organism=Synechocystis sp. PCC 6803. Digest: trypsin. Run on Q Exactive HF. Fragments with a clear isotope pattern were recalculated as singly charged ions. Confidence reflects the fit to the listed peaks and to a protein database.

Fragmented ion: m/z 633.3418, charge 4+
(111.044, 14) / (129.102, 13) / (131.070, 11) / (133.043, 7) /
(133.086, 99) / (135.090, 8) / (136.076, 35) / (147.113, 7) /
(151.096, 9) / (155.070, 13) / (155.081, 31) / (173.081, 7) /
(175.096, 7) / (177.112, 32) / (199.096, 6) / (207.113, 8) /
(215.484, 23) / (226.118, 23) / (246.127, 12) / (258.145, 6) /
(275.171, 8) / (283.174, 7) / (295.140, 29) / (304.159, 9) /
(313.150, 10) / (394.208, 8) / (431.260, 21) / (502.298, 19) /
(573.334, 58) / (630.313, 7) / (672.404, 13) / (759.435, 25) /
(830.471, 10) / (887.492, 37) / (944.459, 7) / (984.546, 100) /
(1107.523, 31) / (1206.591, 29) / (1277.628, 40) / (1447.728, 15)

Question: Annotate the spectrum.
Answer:
147.113	y1
275.171	y2
431.260	y4
502.298	y5
573.334	y6
672.404	y7
759.435	y8
830.471	y9
887.492	y10
984.546	y11
944.459	b8
1107.523	b9
1206.591	b10
1277.628	b11
1447.728	b13
129.102	y1-H2O
258.145	y2-NH3
630.313	b11-H2O^2
133.043	a1
246.127	a2
155.081	PG internal
226.118	PGA internal
313.150	PGAS internal
136.076	Imm-Y

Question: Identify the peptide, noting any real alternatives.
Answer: C[Carbamidomethyl]LNGLRETYVALGVPGASVAAGVQK
Confidence: 0.99

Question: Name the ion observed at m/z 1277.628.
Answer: The ion at m/z 1277.628 is b11, corresponding to the first 11 residues (CLNGLRETYVA), charge 1+.

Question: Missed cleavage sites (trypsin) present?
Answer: 1 missed: after R6.